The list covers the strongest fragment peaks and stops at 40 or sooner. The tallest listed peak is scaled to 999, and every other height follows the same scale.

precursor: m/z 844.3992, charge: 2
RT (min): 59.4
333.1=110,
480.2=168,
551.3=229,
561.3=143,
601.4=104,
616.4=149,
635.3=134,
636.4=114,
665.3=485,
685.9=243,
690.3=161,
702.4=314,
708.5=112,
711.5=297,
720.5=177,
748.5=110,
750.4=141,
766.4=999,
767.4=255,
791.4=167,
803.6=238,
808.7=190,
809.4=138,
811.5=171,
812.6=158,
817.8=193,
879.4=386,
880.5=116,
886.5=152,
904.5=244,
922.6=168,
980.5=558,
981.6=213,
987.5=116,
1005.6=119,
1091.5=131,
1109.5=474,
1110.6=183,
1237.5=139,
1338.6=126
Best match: TFTTQETLTNAM(ox)SAR
Conf.: 0.99
Molecular formula: C69H114N20O27S
Precursor error: -2.6 ppm
Explained intensity: 70%
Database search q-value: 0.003
Observed mass: 1686.784 Da
Annotated peaks:
333.1=110 y3,
480.2=168 y4,
551.3=229 y5,
561.3=143 b5-H2O,
601.4=104 ?,
616.4=149 ?,
635.3=134 ?,
636.4=114 ?,
665.3=485 y6,
685.9=243 ?,
690.3=161 b6-H2O,
702.4=314 ?,
708.5=112 ?,
711.5=297 y13-H2O²⁺,
720.5=177 y13²⁺,
748.5=110 ?,
750.4=141 ?,
766.4=999 y7,
767.4=255 y7+i,
791.4=167 b7-H2O,
803.6=238 ?,
808.7=190 ?,
809.4=138 b7,
811.5=171 ?,
812.6=158 ?,
817.8=193 ?,
879.4=386 y8,
880.5=116 y8+i,
886.5=152 ?,
904.5=244 b8-H2O,
922.6=168 b8,
980.5=558 y9,
981.6=213 y9+i,
987.5=116 ?,
1005.6=119 b9-H2O,
1091.5=131 y10-H2O,
1109.5=474 y10,
1110.6=183 y10+i,
1237.5=139 y11,
1338.6=126 y12

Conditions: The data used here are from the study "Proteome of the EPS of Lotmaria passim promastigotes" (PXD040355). Conditions of this sample: organism: Lotmaria passim; material: extracellular polymeric substances with extracellular vesicles from promastigotes; time: late-log phase; extract: 100,000 x g ultracentrifugation pellet, in-gel trypsin digest. Proteolysis was carried out with trypsin. Tandem mass spectra were obtained on LTQ Orbitrap Velos by means of CID fragmentation. Fragment tolerance: 0.5 m/z.